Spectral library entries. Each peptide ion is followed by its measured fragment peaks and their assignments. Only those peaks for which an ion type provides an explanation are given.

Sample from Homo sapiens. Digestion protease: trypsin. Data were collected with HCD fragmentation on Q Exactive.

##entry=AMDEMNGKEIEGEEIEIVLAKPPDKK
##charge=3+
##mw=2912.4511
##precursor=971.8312
  m=129.1026 h=407 (y1-H2O)
  m=130.0866 h=77 (y1-NH3)
  m=147.1138 h=157 (y1)
  m=175.0907 h=106 (a2)
  m=200.1411 h=119 (internal-AK)
  m=275.2099 h=181 (y2)
  m=316.1161 h=82 (internal-EGE)
  m=318.1152 h=98 (b3)
  m=447.1528 h=101 (b4)
  m=498.3274 h=81 (y9²⁺)
  m=566.3362 h=92 (y5-H2O)
  m=584.3440 h=999 (y5)
  m=712.4382 h=340 (y6)
  m=717.8100 h=130 (b13²⁺)
  m=782.3190 h=384 (b14²⁺)
  m=783.4795 h=372 (y7)
  m=838.8705 h=267 (b15²⁺)
  m=896.5699 h=611 (y8)
  m=903.3889 h=322 (b16²⁺)
  m=966.1605 h=121 (precursor-NH3³⁺)
  m=995.6342 h=502 (y9)
  m=1108.7120 h=254 (y10)
  m=1119.4900 h=193 (b10)
  m=1237.7534 h=176 (y11)
  m=1248.5439 h=220 (b11)
  m=1320.1371 h=137 (b24²⁺)
  m=1434.6074 h=178 (b13)
  m=1563.6567 h=159 (b14)
Est. probability: 0.99

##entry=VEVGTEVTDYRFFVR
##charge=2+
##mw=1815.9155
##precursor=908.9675
  m=120.0817 h=107 (F immonium)
  m=136.0768 h=183 (Y immonium)
  m=175.1200 h=642 (y1)
  m=201.1251 h=264 (a2)
  m=229.1198 h=597 (b2)
  m=387.1909 h=118 (internal-EVGT)
  m=501.7641 h=73 (y7²⁺)
  m=568.3243 h=124 (y4)
  m=597.2856 h=83 (b6-H2O)
  m=601.8222 h=232 (y9²⁺)
  m=615.3079 h=157 (b6)
  m=714.3686 h=99 (b7)
  m=745.3820 h=125 (y12²⁺)
  m=786.4003 h=75 (y13-NH3²⁺)
  m=794.9135 h=918 (y13²⁺)
  m=859.4354 h=173 (y14²⁺)
  m=870.4638 h=217 (y6-NH3)
  m=887.4866 h=999 (y6)
  m=899.9639 h=495 (precursor-H2O²⁺)
  m=930.4471 h=204 (b9)
  m=985.4899 h=156 (y7-NH3)
  m=1086.5466 h=349 (y8-NH3)
  m=1103.5732 h=114 (y8)
  m=1185.6074 h=183 (y9-NH3)
  m=1249.6046 h=97 (b11)
  m=1314.6580 h=170 (y10-NH3)
  m=1415.7200 h=92 (y11-NH3)
  m=1571.7981 h=136 (y13-NH3)
  m=1614.8268 h=97 (a14)
  m=1642.8197 h=193 (b14)
Est. probability: 0.99